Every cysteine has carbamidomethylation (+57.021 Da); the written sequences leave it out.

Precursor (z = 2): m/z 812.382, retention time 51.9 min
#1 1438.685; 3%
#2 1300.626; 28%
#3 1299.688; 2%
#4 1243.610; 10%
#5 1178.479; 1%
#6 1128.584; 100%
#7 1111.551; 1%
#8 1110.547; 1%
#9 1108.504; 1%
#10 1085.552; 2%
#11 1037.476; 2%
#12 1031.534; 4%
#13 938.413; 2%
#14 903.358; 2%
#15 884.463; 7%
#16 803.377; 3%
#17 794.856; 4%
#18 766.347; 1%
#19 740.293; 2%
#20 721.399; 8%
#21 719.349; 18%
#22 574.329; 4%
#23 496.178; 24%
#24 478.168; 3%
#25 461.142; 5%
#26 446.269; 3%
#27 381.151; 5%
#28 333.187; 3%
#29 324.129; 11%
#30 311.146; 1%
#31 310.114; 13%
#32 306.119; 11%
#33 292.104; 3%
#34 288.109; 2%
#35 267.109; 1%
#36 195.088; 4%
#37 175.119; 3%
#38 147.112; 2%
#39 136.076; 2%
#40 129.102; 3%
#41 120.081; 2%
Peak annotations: immonium F = 120.081, immonium Y = 136.076, y1+ = 175.119, internal HG = 195.088, internal EH = 267.109, b3-H2O+ = 306.119, internal HGD = 310.114, b3+ = 324.129, y3+ = 333.187, b4+ = 381.151, y4+ = 446.269, b5-H2O+ = 478.168, b5+ = 496.178, y5+ = 574.329, y12++ = 719.349, y6+ = 721.399, b7+ = 740.293, parent-H2O++ = 803.377, y7+ = 884.463, b8+ = 903.358, y8+ = 1031.534, y9-NH3+ = 1111.551, y9+ = 1128.584, b10+ = 1178.479, y10+ = 1243.610, y11+ = 1300.626
Matches:
- GEHGDPFYFQLSAR [0.99]
Molecular formula: C74H102N20O22
Share of listed intensity explained: 89%
Bonds covered: 11 of 13
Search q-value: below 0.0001

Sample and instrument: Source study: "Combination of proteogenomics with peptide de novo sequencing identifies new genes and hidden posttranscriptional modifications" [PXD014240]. The specimen is from Sordaria macrospora. Recorded for this sample: strain: R19027 (wild type); genotype: wild type; genome: PRJNA391581; material: mycelium; time: 7 days; medium: BMM liquid medium; method: trypsin digestion, pH 8. The proteins were cleaved with trypsin.